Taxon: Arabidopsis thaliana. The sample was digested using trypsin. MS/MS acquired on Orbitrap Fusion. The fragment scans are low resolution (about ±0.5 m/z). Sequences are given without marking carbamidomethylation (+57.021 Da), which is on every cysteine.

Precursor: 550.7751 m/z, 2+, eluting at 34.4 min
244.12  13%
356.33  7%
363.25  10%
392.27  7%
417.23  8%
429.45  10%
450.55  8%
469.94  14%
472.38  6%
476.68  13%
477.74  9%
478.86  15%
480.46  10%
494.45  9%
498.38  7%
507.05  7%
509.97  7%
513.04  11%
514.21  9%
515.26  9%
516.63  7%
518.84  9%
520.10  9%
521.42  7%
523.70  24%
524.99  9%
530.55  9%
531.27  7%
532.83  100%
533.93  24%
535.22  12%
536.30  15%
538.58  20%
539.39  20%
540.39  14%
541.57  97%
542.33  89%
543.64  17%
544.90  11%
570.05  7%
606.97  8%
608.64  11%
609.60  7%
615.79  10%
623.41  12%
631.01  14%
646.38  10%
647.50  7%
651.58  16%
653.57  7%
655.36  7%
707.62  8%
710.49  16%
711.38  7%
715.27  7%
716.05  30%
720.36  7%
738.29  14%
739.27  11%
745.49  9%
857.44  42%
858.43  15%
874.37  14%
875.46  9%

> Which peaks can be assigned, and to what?
363.25	y3
623.41	y5
710.49	y6
857.44	y7
429.45	y7²⁺
478.86	y8²⁺
244.12	b3
738.29	b7
720.36	b7-H2O
541.57	p-H2O²⁺
711.38	y6+i
858.43	y7+i

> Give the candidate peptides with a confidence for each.
SGVFSM[+15.9949]ISTR
Match confidence: confident, 99%

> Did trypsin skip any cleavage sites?
Count: 0.

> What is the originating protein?
MACPF domain-containing protein NSL1 (NSL1, Q9SGN6), residues 514 to 523; the same sequence is also encoded elsewhere (other genes: 1).